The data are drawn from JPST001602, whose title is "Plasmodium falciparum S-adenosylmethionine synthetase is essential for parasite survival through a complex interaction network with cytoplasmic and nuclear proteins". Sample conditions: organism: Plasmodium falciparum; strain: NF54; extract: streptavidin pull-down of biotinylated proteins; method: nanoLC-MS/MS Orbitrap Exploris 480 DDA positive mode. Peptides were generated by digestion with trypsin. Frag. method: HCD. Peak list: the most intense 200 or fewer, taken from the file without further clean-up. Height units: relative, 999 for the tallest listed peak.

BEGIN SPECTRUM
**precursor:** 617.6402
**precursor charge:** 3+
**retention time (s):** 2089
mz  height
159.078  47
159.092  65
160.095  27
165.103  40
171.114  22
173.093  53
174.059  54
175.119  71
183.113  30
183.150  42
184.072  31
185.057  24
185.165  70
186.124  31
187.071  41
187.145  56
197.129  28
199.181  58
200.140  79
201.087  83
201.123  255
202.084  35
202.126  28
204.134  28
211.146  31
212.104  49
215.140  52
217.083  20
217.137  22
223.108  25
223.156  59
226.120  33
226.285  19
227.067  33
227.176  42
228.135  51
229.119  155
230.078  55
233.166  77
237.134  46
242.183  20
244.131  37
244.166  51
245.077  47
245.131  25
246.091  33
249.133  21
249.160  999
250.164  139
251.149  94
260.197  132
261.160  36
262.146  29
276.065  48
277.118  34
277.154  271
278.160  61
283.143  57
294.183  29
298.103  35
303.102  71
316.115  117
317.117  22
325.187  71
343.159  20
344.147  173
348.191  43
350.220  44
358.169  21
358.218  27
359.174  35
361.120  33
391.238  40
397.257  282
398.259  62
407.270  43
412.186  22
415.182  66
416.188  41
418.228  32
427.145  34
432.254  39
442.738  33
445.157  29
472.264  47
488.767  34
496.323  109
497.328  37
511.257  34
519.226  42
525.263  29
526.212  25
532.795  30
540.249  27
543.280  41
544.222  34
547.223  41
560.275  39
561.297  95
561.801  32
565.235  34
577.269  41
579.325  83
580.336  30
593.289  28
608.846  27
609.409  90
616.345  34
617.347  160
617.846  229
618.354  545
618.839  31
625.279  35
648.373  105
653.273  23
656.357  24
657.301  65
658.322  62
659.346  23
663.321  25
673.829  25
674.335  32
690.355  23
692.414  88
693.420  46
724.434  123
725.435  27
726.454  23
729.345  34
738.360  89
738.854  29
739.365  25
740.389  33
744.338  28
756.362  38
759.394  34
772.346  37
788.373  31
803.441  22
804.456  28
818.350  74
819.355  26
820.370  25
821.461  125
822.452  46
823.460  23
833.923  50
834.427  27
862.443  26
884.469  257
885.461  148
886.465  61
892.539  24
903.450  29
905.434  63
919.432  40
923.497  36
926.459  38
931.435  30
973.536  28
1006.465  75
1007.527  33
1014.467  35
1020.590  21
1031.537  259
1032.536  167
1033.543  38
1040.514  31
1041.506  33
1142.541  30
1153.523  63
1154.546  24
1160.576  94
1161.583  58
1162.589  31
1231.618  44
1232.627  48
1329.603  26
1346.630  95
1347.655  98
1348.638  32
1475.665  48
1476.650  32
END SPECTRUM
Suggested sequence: YIVEDAEFC[Carbamidomethyl]DIVHLK (99%)
Modifications: carbamidomethylation on C9
Calculated monoisotopic mass: 1849.8920 Da
Precursor mass error: +3.6 ppm
Matched intensity: 36%
Bonds covered: 12 of 14
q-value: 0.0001
Residues the ladder does not order: Y1-I2, L14-K15
Fragment ions:
m/z 260.197: y2
m/z 397.257: y3
m/z 496.323: y4
m/z 609.409: y5
m/z 724.434: y6
m/z 884.469: y7
m/z 442.738: y7++
m/z 1031.537: y8
m/z 1160.576: y9
m/z 1231.618: y10
m/z 1346.630: y11
m/z 673.829: y11++
m/z 1475.665: y12
m/z 277.154: b2
m/z 820.370: b7
m/z 1329.603: y11-NH3
m/z 729.345: y12-H2O++
m/z 358.218: b3-H2O
m/z 249.160: a2
m/z 298.103: internal EDA-H2O
m/z 316.115: internal EDA
m/z 344.147: internal VED
m/z 350.220: internal IVH
m/z 415.182: internal VEDA
m/z 445.157: internal EDAE
m/z 250.164: a2 isotope
m/z 278.160: b2 isotope
m/z 317.117: internal EDA isotope
m/z 398.259: y3 isotope
m/z 497.328: y4 isotope
m/z 674.335: y11++ isotope
m/z 725.435: y6 isotope
m/z 1032.536: y8 isotope
m/z 1033.543: y8 2nd isotope
m/z 1161.583: y9 isotope
m/z 1162.589: y9 2nd isotope
m/z 1232.627: y10 isotope
Likely co-fragmented peptide: NDMNIIFSYVHESER (3+), giving y1 175.119, b2 230.078, b3 361.120, y6 756.362, y7 919.432, y8 1006.465, y9 1153.523